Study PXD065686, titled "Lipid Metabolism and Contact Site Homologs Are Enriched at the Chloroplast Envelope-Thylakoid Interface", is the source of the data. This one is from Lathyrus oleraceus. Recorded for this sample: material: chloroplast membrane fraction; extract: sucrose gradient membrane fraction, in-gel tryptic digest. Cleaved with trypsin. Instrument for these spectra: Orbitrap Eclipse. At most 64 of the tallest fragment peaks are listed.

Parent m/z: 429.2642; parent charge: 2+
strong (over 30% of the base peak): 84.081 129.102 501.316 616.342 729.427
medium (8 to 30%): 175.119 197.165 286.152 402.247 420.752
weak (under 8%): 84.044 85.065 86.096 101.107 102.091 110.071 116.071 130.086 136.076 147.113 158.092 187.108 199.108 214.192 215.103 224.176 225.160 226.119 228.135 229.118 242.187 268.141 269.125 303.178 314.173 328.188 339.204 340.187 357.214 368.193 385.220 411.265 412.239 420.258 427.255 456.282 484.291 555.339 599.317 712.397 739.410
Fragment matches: imm K-NH3 (84.081); y5 (616.342); y6 (729.427); y4 (501.316); y1 (175.119); precursor-NH3++ (420.752); y3 (402.247); y2-NH3 (286.152); y2 (303.178); imm L/I (86.096); b2-H2O (224.176); y3-NH3 (385.220); a1 (101.107); y5-NH3 (599.317); b2 (242.187); b2-NH3 (225.160); b3-NH3 (340.187); int LDV (328.188); b3 (357.214); int VQ (228.135); a2 (214.192); y1-NH3 (158.092); int DV-CO (187.108); imm Q-NH3 (84.044); b3-H2O (339.204); precursor-H2O++ (420.258); y4-NH3 (484.291); int DV (215.103); int DVV (314.173); y6-NH3 (712.397); int LD (229.118); int LDVV (427.255); b4 (456.282)
Ranking:
1) KLDVVQR [near certain, 99%]
PTMs: none
Theoretical neutral mass: 856.5131 Da
Share of listed intensity explained: 79%
Bond coverage: 6 of 6
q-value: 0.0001
Protein match: Uncharacterized protein (KIW84_064008, A0A9D4WBJ9)
Residues: 281-287
Order taken from the database: none